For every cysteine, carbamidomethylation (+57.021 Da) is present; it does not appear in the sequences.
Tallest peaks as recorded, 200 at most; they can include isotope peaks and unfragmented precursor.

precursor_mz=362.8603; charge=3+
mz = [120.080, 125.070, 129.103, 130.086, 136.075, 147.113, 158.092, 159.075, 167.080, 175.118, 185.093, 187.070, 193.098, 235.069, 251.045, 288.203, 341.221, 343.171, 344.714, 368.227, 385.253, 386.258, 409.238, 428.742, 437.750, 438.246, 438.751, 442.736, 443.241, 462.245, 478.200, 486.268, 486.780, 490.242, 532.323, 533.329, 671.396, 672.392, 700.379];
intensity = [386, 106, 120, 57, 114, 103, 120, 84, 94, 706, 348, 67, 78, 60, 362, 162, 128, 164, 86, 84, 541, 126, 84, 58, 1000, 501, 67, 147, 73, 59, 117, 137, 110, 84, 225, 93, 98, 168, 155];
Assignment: DPGERFPLR
Certainty: very strong
Alternative assignments: nothing close
Molecular formula: C48H75N15O14
Calculated mass: 1085.5618 Da
Matched intensity: 64%
Cleavages seen: 8 of 8
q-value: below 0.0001
From protein: N-acetylgalactosamine-6-sulfatase (Galns, Q32KJ6)
Protein positions: 449-457
Taxon: Rattus norvegicus
Residues the ladder does not order: none
Identified fragments:
* 120.080 = Imm-F
* 158.092 = y1-NH3
* 159.075 = internal-GE-CO
* 175.118 = y1
* 185.093 = a2
* 187.070 = internal-GE
* 288.203 = y2
* 343.171 = internal-GER
* 344.714 = y5++
* 368.227 = y3-NH3
* 385.253 = y3
* 386.258 = y3 M+1
* 409.238 = y6++
* 428.742 = y7-H2O++
* 437.750 = y7++
* 486.268 = y8++
* 490.242 = internal-GERF
* 532.323 = y4
* 533.329 = y4 M+1
* 671.396 = y5-NH3

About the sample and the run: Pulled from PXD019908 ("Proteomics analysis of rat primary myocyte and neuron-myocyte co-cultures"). Sample organism: Rattus norvegicus. Protease: trypsin. Instrument used: Q Exactive.